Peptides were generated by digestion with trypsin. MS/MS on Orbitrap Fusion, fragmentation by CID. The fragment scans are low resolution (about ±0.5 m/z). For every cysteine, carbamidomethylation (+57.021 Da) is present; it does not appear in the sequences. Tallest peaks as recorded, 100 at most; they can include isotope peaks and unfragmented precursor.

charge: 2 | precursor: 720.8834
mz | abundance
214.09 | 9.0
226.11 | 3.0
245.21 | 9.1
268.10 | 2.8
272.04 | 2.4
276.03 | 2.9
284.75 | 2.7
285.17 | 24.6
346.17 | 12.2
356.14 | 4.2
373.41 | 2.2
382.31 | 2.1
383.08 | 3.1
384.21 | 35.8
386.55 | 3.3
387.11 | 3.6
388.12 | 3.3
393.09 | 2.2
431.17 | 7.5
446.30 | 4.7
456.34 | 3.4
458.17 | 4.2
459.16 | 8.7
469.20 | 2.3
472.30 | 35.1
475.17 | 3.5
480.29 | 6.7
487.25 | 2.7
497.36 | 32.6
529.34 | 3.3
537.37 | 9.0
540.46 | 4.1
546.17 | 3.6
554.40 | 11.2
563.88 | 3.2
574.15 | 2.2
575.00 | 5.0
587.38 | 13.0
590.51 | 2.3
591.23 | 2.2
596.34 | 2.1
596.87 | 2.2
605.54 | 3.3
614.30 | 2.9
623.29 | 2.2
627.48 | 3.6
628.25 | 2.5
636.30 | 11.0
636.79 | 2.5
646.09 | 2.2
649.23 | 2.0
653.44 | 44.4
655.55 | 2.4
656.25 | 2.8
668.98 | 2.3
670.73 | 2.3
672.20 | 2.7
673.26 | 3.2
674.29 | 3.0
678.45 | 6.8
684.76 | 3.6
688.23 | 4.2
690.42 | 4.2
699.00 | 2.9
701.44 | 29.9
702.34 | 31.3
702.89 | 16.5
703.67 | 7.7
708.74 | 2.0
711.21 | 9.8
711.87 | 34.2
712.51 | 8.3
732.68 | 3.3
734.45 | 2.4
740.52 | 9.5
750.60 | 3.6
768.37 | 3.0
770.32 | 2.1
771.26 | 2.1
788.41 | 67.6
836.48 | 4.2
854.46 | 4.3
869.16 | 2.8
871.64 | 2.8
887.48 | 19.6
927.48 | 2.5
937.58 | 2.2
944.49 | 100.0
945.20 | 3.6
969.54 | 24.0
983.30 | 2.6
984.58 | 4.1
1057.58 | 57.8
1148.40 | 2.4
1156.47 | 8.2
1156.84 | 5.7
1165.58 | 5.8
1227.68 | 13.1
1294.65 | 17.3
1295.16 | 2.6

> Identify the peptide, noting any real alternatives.
* NVAVIGVSNDPVEK, 99%

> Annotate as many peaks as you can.
  944.49 y9
  788.41 y7
  1057.58 y10
  653.44 b7
  384.21 b4
  472.30 y4
  711.87 prec-H2O^2
  497.36 b5
  701.44 y6
  285.17 b3
  969.54 b10
  887.48 y8
  1294.65 b13
  1227.68 y12
  587.38 y5
  554.40 b6
  740.52 b8
  537.37 b6-NH3
  214.09 b2
  1156.47 y11
  480.29 b5-NH3
  1165.58 b12
  854.46 b9
  836.48 b9-H2O
  268.10 b3-NH3
  927.48 y9-NH3
  770.32 y7-H2O

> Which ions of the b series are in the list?
b2, b3, b4, b5, b6, b7, b8, b9, b10, b12 and b13.

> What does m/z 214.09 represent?
The identity of the m/z 214.09 peak is b2: the first 2 residues (NV), charge 1+.